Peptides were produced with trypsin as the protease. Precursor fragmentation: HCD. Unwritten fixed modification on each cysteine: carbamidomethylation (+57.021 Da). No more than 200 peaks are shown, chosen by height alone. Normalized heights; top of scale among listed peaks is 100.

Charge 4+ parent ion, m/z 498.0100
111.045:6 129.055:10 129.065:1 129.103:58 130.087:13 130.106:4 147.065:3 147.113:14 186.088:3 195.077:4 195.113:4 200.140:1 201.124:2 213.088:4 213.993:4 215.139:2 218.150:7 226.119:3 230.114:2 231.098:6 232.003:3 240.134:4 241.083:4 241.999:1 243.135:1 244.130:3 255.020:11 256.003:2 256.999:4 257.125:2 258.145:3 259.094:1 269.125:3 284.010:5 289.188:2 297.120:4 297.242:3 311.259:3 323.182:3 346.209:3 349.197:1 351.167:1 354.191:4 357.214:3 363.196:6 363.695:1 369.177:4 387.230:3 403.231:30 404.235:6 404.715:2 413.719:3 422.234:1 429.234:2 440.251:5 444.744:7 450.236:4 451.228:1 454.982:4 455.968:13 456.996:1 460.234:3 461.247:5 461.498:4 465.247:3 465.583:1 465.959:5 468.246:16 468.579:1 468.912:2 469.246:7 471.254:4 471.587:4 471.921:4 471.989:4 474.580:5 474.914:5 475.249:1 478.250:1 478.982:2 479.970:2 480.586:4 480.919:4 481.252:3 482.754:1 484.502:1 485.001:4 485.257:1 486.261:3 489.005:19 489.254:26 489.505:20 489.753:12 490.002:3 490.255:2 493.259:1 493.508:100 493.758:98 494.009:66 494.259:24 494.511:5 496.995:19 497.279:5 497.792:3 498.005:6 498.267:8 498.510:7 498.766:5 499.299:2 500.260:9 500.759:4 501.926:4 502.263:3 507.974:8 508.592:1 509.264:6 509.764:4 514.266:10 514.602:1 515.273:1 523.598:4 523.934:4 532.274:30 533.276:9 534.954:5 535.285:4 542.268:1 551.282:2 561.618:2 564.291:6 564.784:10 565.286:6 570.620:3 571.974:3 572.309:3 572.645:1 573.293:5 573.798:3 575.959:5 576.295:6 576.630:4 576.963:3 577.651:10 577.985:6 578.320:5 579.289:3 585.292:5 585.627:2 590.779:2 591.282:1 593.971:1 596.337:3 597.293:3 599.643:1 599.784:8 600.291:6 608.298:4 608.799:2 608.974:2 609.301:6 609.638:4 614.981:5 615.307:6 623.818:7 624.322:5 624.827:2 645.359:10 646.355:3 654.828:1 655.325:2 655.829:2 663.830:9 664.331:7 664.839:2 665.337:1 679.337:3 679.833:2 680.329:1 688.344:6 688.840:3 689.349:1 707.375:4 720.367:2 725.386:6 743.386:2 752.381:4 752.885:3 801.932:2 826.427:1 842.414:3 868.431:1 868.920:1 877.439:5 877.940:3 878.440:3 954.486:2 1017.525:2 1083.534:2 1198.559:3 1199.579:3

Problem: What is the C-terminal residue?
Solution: K, that is, lysine.

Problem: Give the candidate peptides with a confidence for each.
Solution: EEKVKETQEDKLEGGAAK
Est. probability: 99%

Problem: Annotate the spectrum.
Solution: internal GA at 129.065 | y1-H2O at 129.103 | y1-NH3 at 130.087 | y1-H2O+i at 130.106 | y1 at 147.113 | internal GGA at 186.088 | y2-H2O at 200.140 | y2-NH3 at 201.124 | internal LE-CO at 215.139 | y2 at 218.150 | internal TQ at 230.114 | a2 at 231.098 | internal EK-H2O at 240.134 | b2-H2O at 241.083 | internal LE at 243.135 | internal DK at 244.130 | internal GGAA at 257.125 | internal EK at 258.145 | b2 at 259.094 | y3 at 289.188 | y7²⁺ at 323.182 | y4 at 346.209 | internal EKV at 357.214 | b6-H2O²⁺ at 363.196 | b6-H2O²⁺+i at 363.695 | b3-H2O at 369.177 | y8²⁺ at 387.230 | y5 at 403.231 | y5+i at 404.235 | b7-H2O²⁺ at 413.719 | y9²⁺ at 444.744 | b4-H2O at 468.246 | b4-H2O+i at 469.246 | b4 at 486.261 | precursor-H2O⁴⁺ at 493.508 | precursor-NH3⁴⁺ at 493.758 | precursor-NH3⁴⁺+i at 494.009 | precursor-NH3⁴⁺+2i at 494.259 | precursor-NH3⁴⁺+3i at 494.511 | y10-H2O²⁺ at 500.260 | y10-H2O²⁺+i at 500.759 | y14³⁺ at 501.926 | y14³⁺+i at 502.263 | y10²⁺ at 509.264 | y10²⁺+i at 509.764 | y6-H2O at 514.266 | y6-H2O+i at 515.273 | y6 at 532.274 | y6+i at 533.276 | y15³⁺ at 534.954 | y15³⁺+i at 535.285 | b9-H2O²⁺ at 542.268 | b9²⁺ at 551.282 | y11-H2O²⁺ at 564.291 | y11-NH3²⁺ at 564.784 | y11-NH3²⁺+i at 565.286 | y11²⁺ at 573.293 | y11²⁺+i at 573.798 | y16³⁺ at 577.651 | y16³⁺+i at 577.985 | y16³⁺+2i at 578.320 | b5-H2O at 596.337 | b10-H2O²⁺ at 599.784 | b10-H2O²⁺+i at 600.291 | b17³⁺ at 614.981 | y12-NH3²⁺ at 615.307 | y12²⁺ at 623.818 | y12²⁺+i at 624.322 | y12²⁺+2i at 624.827 | y7 at 645.359 | b11-H2O²⁺ at 663.830 | b11-H2O²⁺+i at 664.331 | y13-H2O²⁺ at 679.337 | y13-H2O²⁺+i at 679.833 | y13-H2O²⁺+2i at 680.329 | y13²⁺ at 688.344 | y13²⁺+i at 688.840 | b12-H2O²⁺ at 720.367 | b6-H2O at 725.386 | b6 at 743.386 | y14²⁺ at 752.381 | y14²⁺+i at 752.885 | b7-H2O at 826.427 | b15-NH3²⁺ at 842.414 | b16-H2O²⁺ at 877.439 | b16-H2O²⁺+i at 877.940 | b16-H2O²⁺+2i at 878.440 | b8-H2O at 954.486 | y10 at 1017.525 | b9-H2O at 1083.534 | b10-H2O at 1198.559

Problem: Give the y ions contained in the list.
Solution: y1, y2, y3, y4, y5, y6, y7, y8, y9, y10, y11, y12, y13, y14, y15 and y16.